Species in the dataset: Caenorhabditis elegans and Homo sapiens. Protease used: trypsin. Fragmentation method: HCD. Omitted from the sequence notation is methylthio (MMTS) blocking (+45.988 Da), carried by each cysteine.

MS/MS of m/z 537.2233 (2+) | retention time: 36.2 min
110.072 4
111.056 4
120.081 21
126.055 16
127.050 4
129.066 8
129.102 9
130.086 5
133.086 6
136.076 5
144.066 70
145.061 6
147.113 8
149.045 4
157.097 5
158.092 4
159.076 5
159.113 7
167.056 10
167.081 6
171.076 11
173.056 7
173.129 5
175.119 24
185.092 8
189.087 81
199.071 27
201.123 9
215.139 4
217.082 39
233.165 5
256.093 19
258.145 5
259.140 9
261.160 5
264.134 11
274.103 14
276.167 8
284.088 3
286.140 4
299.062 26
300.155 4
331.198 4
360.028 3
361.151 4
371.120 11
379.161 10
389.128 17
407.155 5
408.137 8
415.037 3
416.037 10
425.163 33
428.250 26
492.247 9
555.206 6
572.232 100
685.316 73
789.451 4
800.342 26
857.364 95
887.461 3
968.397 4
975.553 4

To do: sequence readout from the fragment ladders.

The 2+ precursor ion, m/z 537.2233, has neutral mass 1072.432 Da.

y-ion series, C-terminus onward, starting at 19.018 (water plus a proton):
y1 175.119: +156.101 = R
y2 276.167: +101.048 = T
y3 425.163: +148.996 = C(+45.99)
y4 572.232: +147.069 = F
y5 685.316: +113.084 = L/I
y6 800.342: +115.026 = D
y7 857.364: +57.022 = G
Final y -> MH+: 216.08 = maybe D + T, or E + S; order not shown

b fragments, read from the N-terminus, starting with one proton (1.007):
b2 217.082: +216.075 = maybe D + T, or E + S; order not shown
b3 274.103: +57.021 = G
b4 389.128: +115.025 = D

Partial sequence: <gap 216.075>GDLFCTR. Mass does not tell L from I, so L stands for either.

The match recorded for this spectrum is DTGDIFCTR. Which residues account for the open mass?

216.075: DT, 216.075 by calculation
Total: 1072.432 Da calculated, 1072.432 Da from the precursor.

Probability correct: 99%
Annotated peaks: 120.081 (imm(F)), 145.061 (int. GD-CO), 158.092 (y1-NH3), 159.076 (int. TG), 173.056 (int. GD), 175.119 (y1), 189.087 (a2), 199.071 (b2-H2O), 217.082 (b2), 233.165 (int. IF-CO), 256.093 (b3-H2O), 259.140 (y2-NH3), 261.160 (int. IF), 274.103 (b3), 276.167 (y2), 286.140 (int. GDI), 371.120 (b4-H2O), 389.128 (b4), 407.155 (y3-H2O), 408.137 (y3-NH3), 425.163 (y3), 555.206 (y4-NH3), 572.232 (y4), 685.316 (y5), 800.342 (y6), 857.364 (y7)